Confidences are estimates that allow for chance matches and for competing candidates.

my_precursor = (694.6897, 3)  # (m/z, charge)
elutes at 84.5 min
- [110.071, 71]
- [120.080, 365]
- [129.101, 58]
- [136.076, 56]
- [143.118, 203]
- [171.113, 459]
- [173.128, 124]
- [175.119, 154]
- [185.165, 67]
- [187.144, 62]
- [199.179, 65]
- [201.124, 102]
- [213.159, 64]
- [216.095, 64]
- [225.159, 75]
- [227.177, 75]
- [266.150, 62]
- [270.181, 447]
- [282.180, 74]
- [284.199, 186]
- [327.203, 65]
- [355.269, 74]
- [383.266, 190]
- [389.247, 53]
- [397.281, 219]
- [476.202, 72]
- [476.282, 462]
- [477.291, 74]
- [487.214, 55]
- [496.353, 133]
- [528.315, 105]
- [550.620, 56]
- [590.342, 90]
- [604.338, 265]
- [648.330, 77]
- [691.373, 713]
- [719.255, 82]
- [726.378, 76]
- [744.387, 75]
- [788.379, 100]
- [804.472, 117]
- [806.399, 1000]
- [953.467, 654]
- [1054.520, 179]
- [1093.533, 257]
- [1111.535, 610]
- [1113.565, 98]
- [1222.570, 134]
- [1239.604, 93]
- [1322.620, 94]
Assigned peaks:
| m/z | ion |
|---|---|
| 806.399 | y7 |
| 691.373 | y6 |
| 953.467 | y8 |
| 1111.535 | y10 |
| 476.282 | y4 |
| 171.113 | b2 |
| 270.181 | b3 |
| 120.080 | imm(F) |
| 604.338 | y5 |
| 1093.533 | y10-H2O |
| 397.281 | int(AVLL) |
| 143.118 | a2 |
| 383.266 | b4 |
| 284.199 | int(AVL) |
| 1054.520 | y9 |
| 175.119 | y1 |
| 1222.570 | y11-NH3 |
| 496.353 | b5 |
| 1322.620 | y12-H2O |
| 1239.604 | y11 |
| 227.177 | int(LL) |
| 355.269 | a4 |
| 185.165 | int(VL-CO) |
| 199.179 | int(LL-CO) |
| 213.159 | int(VL) |
| 389.247 | y3 |
Interpretation: VAVLLMDTQGTFDSQSTLR [99%]
PTMs: none | Chemical formula: C89H148N24O31S | Precursor mass error: +0.5 ppm | Intensity explained: 79% | Bonds covered: 14 of 18 | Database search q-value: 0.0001 | Measured neutral mass: 2081.047 Da

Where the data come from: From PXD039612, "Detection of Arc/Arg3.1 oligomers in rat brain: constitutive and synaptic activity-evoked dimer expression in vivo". The sample comes from Rattus norvegicus. Cleaved with trypsin. Instrument = Orbitrap Exploris 480; fragmentation = HCD.